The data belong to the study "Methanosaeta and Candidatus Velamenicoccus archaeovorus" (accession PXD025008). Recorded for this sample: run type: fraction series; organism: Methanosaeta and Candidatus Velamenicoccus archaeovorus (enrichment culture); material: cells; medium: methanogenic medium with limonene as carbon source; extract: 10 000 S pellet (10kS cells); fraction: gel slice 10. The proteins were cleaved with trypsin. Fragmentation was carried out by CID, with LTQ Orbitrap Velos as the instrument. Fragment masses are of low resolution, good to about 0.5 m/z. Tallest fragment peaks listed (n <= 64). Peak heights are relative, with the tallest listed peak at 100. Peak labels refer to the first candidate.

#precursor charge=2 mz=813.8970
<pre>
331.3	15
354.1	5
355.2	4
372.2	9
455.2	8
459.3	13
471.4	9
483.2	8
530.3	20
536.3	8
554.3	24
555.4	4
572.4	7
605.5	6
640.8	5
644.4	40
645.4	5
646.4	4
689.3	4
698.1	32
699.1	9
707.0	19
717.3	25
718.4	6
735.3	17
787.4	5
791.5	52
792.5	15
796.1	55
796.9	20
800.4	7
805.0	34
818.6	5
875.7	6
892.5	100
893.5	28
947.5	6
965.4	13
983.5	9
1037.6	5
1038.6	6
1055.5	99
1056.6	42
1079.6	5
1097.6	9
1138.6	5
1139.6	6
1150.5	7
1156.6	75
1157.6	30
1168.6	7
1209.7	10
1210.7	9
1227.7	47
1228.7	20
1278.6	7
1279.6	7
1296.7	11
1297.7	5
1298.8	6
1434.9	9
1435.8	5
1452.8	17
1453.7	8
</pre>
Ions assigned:
331.3 y3
459.3 y4
530.3 y5
644.4 y6
791.5 y7
892.5 y8
1055.5 y9
1156.6 y10
1227.7 y11
1298.8 y12
707.0 y14^2
471.4 b6
572.4 b7
735.3 b8
983.5 b10
1097.6 b11
1168.6 b12
1296.7 b13
1452.8 b15
1037.6 y9-H2O
1038.6 y9-NH3
1138.6 y10-H2O
1139.6 y10-NH3
1209.7 y11-H2O
605.5 y11-H2O^2
698.1 y14-H2O^2
554.3 b7-H2O
717.3 b8-H2O
818.6 b9-H2O
965.4 b10-H2O
1079.6 b11-H2O
1150.5 b12-H2O
1278.6 b13-H2O
372.2 a5
805.0 p-H2O^2
555.4 b7-H2O 13C
645.4 y6 13C
718.4 b8-H2O 13C
792.5 y7 13C
893.5 y8 13C
1056.6 y9 13C
1157.6 y10 13C
1210.7 y11-H2O 13C
1228.7 y11 13C
1297.7 b13 13C
1453.7 b15 13C
Proposed peptide: VDGGAATYTFNAQGVR 99%
Formula: C70H107N21O24 | Theoretical neutral mass: 1625.7798 Da | Mass error: -0.2 ppm | Bonds covered: 12 of 15 | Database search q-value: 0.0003 | Order not shown by the fragments: V1-D2, G14-V15